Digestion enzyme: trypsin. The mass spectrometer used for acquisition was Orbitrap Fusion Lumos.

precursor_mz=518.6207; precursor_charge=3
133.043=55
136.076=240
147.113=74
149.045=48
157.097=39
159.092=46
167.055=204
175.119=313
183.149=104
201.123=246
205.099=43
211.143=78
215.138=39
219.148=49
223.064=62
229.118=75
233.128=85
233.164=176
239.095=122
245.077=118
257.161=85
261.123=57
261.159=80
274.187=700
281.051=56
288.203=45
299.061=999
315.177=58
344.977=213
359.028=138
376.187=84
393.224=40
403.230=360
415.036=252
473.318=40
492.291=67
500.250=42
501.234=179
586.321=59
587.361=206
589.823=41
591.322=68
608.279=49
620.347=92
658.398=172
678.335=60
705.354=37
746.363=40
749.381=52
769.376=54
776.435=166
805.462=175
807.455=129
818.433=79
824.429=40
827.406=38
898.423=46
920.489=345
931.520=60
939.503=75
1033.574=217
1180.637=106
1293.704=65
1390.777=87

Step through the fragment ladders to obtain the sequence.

The uncharged mass of the precursor at m/z 518.6207 (3+) is 1552.840 Da.

y ions, from the C-terminus, starting at water plus a proton (19.018):
y1 175.119: +156.101 = R
y2 288.203: +113.084 = L/I
y3 473.318: +185.115 = K(+57.02)
y4 587.361: +114.043 = N
y5 658.398: +71.037 = A
y6 805.462: +147.064 = F
y7 920.489: +115.027 = D
y8 1033.574: +113.085 = L/I
y9 1180.637: +147.063 = F
y11 1390.777: +210.140 = a gap consistent with L/I + P
Remaining mass between the last y ion and MH+: 163.07 = Y

In the b series, reading runs from the N-terminus and begins at a proton (1.007):
b2 261.123: +260.116 = a gap consistent with L/I + M(+15.99), or P + Y
b 749.381: +488.258 = a gap that this step does not resolve

Across the two ladders, b 261.123 to the complement of y 1390.777: 97.05 = P
Across the two ladders, b 261.123 to the complement of y 1180.637: 113.09 = L/I

Calculated mass 1552.840 Da; matched peptide YPLFLDFANK[Carbamidomethyl]IR. Telling L from I takes more than these masses.

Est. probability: 90%
Fragment matches:
175.119: y1
288.203: y2
473.318: y3
587.361: y4
658.398: y5
805.462: y6
403.230: y6 2+
920.489: y7
1033.574: y8
1180.637: y9
1390.777: y11
261.123: b2
749.381: b6
233.128: a2
376.187: internal FLD
586.321: internal PLFLD
136.076: imm Y